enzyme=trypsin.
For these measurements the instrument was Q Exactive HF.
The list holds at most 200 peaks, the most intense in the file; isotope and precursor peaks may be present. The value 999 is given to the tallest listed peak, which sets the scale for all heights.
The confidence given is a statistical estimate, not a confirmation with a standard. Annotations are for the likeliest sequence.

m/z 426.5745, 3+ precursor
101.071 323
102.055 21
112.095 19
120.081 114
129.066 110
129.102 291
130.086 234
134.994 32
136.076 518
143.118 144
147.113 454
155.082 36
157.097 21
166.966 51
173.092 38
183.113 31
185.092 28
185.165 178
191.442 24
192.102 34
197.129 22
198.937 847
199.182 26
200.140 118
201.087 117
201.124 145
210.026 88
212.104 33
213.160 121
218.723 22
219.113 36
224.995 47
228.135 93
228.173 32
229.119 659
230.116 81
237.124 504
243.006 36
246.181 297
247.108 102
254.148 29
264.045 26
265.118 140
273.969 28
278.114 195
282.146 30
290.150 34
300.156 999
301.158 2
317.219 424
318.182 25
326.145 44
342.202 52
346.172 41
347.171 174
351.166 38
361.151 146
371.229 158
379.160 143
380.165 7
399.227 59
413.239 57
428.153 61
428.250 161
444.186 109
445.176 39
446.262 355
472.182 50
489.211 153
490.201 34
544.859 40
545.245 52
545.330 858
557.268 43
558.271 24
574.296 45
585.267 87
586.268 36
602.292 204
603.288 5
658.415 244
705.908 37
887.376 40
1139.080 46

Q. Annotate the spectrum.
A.
147.113,y1 +K
246.181,y2 +V
317.219,y3 +A
446.262,y4 +E
545.330,y5 +V
658.415,y6 +I
129.066,b2 +GA
230.116,b3 +T
129.102,y1-H2O
130.086,y1-NH3
428.250,y4-H2O
212.104,b3-H2O
489.211,b5-H2O
602.292,b6-H2O
101.071,a2
282.146,internal VEA-H2O
300.156,internal VEA
342.202,internal IVE
361.151,internal TYN-H2O
379.160,internal TYN
399.227,internal VEAV
413.239,internal IVEA
102.055,Imm-E
136.076,Imm-Y
301.158,internal VEA M+1
380.165,internal TYN M+1

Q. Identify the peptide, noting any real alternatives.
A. {"GATYNIIVEAVK": "99%"}

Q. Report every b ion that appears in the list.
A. b2 and b3.

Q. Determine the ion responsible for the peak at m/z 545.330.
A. m/z 545.330, ion y5, the last 5 residues (VEAVK), charge 1+.

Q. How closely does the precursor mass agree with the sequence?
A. Calculation gives m/z 426.5748, hence an error of -0.8 ppm.